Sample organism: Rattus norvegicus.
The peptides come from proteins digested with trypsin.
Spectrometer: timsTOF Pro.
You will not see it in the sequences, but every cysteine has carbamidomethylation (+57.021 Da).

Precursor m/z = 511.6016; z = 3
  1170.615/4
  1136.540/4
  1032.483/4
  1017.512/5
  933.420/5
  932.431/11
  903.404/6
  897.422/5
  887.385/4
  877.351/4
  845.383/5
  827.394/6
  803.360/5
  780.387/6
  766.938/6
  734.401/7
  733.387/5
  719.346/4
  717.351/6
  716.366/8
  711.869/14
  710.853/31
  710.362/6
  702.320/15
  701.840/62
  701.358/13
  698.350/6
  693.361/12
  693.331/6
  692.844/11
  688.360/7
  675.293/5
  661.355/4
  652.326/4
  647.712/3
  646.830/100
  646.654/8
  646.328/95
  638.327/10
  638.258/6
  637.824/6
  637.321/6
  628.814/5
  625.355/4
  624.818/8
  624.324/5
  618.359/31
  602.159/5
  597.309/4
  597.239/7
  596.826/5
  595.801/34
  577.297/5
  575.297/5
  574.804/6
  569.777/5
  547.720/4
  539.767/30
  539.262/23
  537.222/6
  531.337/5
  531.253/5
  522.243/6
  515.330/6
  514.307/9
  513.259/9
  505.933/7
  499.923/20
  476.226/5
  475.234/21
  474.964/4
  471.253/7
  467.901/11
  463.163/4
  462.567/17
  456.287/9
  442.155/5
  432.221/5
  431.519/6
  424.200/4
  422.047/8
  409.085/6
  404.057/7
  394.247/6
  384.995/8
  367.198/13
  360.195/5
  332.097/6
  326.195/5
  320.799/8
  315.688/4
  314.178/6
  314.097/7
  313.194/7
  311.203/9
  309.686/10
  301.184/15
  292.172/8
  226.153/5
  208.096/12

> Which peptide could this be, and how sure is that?
LQTLQSEN(deam)SSLRR, probability 99%

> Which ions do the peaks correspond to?
y4	531.34
y5 +S	618.36
y5++	309.69
y6 +N(deam)	733.39
y6++	367.20
y8++ +SE	475.23
y9++ +Q	539.26
y10++ +L	595.80
y11++ +T	646.33
y12++ +Q	710.36
b4	456.29
y4-NH3	514.31
y6-NH3	716.37
y8-NH3	932.43
y11-H2O++	637.32
y11-NH3++	637.82
y12-H2O++	701.36
y12-NH3++	701.84
b8-H2O	897.42
precursor-NH3+++	505.93
int(QTLQ)	471.25
y9++ M+1	539.77
y11++ M+1	646.83

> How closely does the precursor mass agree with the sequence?
Taking 511.6058 as the calculated m/z, the error equals -8.1 ppm.

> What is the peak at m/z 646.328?
The annotation at m/z 646.328 is y11++, which stands for the last 11 residues (TLQSENSSLRR), charge 2+.